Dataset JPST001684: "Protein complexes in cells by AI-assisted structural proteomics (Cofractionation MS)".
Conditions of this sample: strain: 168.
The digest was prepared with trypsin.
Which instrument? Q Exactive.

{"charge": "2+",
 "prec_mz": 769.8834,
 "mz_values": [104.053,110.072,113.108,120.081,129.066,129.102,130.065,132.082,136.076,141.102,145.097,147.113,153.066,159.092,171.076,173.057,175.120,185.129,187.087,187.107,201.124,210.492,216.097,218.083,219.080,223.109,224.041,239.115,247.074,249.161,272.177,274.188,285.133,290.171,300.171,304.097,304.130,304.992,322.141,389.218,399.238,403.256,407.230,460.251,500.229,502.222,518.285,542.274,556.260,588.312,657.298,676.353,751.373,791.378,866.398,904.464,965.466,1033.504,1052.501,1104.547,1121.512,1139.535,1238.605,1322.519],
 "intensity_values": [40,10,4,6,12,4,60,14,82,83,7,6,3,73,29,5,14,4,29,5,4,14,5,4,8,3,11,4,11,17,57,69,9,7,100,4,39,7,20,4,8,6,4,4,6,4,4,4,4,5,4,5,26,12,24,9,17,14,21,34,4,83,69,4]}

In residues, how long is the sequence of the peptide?
The peptide has 14 residues.

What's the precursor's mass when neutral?
1537.752 Da, found by subtracting 1.00728 from the m/z and multiplying the difference by 2.

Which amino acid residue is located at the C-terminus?
Lysine [K].

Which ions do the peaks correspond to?
y1 147.113; y2 290.171; y3 403.256; y4 518.285; y6 676.353; y7 791.378; y8 904.464; y9 1033.504; y10 1104.547; b3 322.141; y1-H2O 129.102; b3-H2O 304.130; immonium Y 136.076

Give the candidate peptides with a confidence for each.
ASYIAELDASDIE(+14.02)K (prob. 0.90)
Probably co-isolated: LWVSSVDYQADVR/2 at m/z 769.39, with y1 175.120; y2 274.188; b2 300.171; y3 389.218; b3 399.238; y4 460.251; y5 588.312; y6 751.373; y7 866.398; y8 965.466; y9 1052.501; y10 1139.535; y11 1238.605